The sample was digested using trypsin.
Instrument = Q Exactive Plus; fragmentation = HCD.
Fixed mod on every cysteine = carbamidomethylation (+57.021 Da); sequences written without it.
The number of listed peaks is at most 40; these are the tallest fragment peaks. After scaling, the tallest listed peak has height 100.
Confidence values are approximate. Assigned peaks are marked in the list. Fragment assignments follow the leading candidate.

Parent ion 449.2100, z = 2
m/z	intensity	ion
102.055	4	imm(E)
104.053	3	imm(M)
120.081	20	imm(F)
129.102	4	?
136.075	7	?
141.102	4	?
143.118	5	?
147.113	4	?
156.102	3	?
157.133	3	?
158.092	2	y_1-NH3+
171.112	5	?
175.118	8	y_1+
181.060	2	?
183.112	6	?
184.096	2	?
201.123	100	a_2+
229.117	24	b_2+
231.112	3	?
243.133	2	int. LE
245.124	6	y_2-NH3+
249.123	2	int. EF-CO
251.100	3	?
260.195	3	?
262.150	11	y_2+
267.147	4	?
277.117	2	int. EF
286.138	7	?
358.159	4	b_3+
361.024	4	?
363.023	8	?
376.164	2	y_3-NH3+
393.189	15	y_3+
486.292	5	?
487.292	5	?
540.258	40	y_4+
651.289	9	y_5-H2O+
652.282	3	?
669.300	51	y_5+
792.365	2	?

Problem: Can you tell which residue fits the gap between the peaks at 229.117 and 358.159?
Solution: Spacing 129.042 -> glutamate (E), residue mass 129.043.

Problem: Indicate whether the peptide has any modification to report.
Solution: No reportable modification.

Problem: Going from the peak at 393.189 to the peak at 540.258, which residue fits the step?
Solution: The separation is 147.069, consistent with phenylalanine (F) at residue mass 147.068.

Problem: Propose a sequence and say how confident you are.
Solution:
1) DLEFMSR: 99%

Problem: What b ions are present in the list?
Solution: b2 and b3.

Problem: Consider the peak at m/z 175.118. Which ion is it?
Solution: m/z 175.118 = y_1+; the last residue (R), charge 1+.

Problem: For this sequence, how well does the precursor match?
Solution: Referenced to the computed m/z of 449.2104, the error is -0.8 ppm.

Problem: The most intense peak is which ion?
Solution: m/z 201.123 is due to a_2+, that is, the first 2 residues (DL), charge 1+, minus CO.